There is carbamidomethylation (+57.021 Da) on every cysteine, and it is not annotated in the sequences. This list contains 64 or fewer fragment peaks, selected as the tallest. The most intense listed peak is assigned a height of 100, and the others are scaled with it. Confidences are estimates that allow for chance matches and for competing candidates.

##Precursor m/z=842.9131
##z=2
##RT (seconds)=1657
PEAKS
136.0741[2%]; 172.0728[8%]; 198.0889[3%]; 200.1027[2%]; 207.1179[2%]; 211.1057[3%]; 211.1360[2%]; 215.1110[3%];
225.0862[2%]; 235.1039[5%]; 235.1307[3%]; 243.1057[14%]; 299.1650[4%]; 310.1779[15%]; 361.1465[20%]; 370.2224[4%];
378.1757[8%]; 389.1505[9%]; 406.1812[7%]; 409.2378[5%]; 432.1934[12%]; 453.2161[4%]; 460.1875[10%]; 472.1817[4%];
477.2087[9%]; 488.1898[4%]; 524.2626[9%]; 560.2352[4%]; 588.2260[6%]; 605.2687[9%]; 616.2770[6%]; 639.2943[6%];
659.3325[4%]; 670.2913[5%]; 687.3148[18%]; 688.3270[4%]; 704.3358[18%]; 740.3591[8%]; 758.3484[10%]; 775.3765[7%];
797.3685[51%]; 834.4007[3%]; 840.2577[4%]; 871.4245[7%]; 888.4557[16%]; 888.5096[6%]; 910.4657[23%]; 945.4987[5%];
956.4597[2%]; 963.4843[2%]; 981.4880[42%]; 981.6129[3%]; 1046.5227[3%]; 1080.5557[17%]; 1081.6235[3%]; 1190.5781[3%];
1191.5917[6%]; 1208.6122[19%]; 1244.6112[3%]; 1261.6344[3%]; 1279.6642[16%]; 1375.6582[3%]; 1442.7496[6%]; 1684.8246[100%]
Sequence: GNAYAQVAIGTDDVYK
ID confidence: high
Modified residues: none
Monoisotopic mass: 1683.8104 Da
Explained intensity: 76%
Stretches of unproven order: G1-N2, Y15-K16
Fragment assignments: Imm-Y at 136.0741, b2 at 172.0728, int(AQ) at 200.1027, a3 at 215.1110, b3 at 243.1057, y2 at 310.1779, b4-NH3 at 389.1505, y3 at 409.2378, b5-NH3 at 460.1875, b5 at 477.2087, y4 at 524.2626, b6 at 605.2687, y5 at 639.2943, b7-NH3 at 687.3148, b7 at 704.3358, y6 at 740.3591, b8-NH3 at 758.3484, b8 at 775.3765, y7 at 797.3685, prec-NH3^2 at 834.4007, b9-NH3 at 871.4245, b9 at 888.4557, y8 at 910.4657, y9-H2O at 963.4843, y9 at 981.4880, b11 at 1046.5227, y10 at 1080.5557, y11-NH3 at 1191.5917, y11 at 1208.6122, y12-H2O at 1261.6344, y12 at 1279.6642, b14 at 1375.6582, prec at 1684.8246

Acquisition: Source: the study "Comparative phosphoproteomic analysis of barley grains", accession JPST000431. The sample: organism: Hordeum vulgare; material: seed embryo; extract: phosphopeptide enrichment (HAMMOC). The proteins were cleaved with trypsin. Measurements were performed with TripleTOF 5600 as the instrument.